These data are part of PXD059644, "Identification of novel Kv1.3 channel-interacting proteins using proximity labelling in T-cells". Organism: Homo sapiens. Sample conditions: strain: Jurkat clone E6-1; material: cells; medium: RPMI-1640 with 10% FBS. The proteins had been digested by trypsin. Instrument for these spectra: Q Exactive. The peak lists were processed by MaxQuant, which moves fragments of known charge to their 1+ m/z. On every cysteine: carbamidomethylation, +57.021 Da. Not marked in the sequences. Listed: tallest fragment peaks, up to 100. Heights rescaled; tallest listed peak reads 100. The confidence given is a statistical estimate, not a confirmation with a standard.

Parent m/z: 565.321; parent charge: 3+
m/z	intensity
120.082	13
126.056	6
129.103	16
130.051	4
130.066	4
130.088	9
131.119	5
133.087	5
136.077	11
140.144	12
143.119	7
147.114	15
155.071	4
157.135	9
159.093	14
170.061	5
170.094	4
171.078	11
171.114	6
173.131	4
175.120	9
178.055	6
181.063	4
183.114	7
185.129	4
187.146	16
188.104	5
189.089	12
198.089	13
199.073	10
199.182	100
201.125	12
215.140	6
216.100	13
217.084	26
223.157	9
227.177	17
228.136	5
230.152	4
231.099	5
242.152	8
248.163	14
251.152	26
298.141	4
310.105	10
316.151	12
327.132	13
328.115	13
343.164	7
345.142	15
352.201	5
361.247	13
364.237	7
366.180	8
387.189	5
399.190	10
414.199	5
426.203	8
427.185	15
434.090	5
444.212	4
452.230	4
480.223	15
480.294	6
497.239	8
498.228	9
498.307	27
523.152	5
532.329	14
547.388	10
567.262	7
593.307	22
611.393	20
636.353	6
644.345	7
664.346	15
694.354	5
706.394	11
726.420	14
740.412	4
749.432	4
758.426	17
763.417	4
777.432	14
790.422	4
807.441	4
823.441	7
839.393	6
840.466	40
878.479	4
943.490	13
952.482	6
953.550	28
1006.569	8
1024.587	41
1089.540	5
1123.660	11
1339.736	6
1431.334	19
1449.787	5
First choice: LIQSEVALNDLHLTK - secure, 99%
Modified residues: none | Elemental formula: C75H128N20O24 | Calculated monoisotopic mass: 1692.9410 Da | Explained intensity: 45% | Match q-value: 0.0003 | Protein: Thyroid receptor-interacting protein 11 (TRIP11, Q15643) | Position in protein: 564-578 | Species: Homo sapiens | Measured neutral mass: 1692.941 Da
Peak labels: 147.114 y1; 248.163 y2; 361.247 y3; 498.307 y4; 611.393 y5; 726.420 y6; 840.466 y7; 953.550 y8; 1024.587 y9; 1123.660 y10; 1339.736 y12; 227.177 b2; 129.103 y1-H2O; 130.088 y1-NH3; 230.152 y2-H2O; 480.294 y4-H2O; 823.441 y7-NH3; 1006.569 y9-H2O; 1449.787 y13-H2O; 199.182 a2; 298.141 internal-SEV-H2O; 316.151 internal-SEV; 327.132 internal-QSE-H2O; 343.164 internal-LND; 345.142 internal-QSE; 352.201 internal-HLT; 364.237 internal-LHL; 366.180 internal-DLH; 387.189 internal-SEVA; 414.199 internal-ALND; 444.212 internal-QSEV; 480.223 internal-NDLH